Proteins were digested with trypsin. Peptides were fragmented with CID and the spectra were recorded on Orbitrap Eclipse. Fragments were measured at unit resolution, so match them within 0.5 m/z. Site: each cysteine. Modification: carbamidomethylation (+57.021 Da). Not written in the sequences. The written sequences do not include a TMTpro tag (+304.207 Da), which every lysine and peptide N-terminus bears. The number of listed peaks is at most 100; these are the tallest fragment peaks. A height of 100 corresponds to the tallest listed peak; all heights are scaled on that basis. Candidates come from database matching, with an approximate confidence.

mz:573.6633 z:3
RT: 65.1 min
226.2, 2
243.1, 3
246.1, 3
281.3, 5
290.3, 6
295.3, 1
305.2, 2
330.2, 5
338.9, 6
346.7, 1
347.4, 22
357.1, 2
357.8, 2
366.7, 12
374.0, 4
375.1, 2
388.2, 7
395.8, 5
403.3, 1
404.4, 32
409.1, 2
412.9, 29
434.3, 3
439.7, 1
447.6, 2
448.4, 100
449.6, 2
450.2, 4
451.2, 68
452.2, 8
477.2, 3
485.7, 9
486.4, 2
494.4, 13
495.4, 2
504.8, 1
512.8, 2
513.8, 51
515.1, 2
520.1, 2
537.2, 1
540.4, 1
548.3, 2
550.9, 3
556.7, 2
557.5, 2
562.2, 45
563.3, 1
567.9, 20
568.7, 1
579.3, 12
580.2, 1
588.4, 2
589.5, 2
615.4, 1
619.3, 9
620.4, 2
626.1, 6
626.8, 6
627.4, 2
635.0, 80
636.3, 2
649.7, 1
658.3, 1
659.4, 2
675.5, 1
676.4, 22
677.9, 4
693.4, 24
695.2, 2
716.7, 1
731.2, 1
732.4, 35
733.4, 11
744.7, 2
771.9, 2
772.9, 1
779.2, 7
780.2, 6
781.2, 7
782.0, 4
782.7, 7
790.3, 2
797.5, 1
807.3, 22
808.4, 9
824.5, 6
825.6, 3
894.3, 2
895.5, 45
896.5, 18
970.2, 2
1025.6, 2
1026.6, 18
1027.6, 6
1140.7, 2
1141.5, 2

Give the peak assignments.
m/z 448.4: b5^2
m/z 635.0: b8^2
m/z 451.2: y1
m/z 513.8: b6^2
m/z 895.5: b5
m/z 732.4: b4
m/z 404.4: b1 or y4-NH3^2
m/z 412.9: y4^2
m/z 693.4: y3
m/z 676.4: y3-NH3
m/z 347.4: y3^2
m/z 807.3: y4-NH3
m/z 567.9: precursor-H2O^3
m/z 1026.6: b6
m/z 896.5: b5 isotope
m/z 494.4: y5^2
m/z 579.3: y2
m/z 366.7: b4^2
m/z 733.4: b4 isotope
m/z 485.7: y5-NH3^2 or y5-H2O^2
m/z 808.4: y4-NH3 isotope
m/z 619.3: b3
m/z 452.2: y1 isotope
m/z 290.3: y2^2
m/z 824.5: y4
m/z 1027.6: b6 isotope
m/z 550.9: y6^2
m/z 825.6: y4 isotope
m/z 620.4: b3 isotope
m/z 1140.7: b7
m/z 1141.5: b7 isotope
m/z 580.2: y2 isotope

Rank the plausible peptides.
VSQLYMNQK (firm, 99%)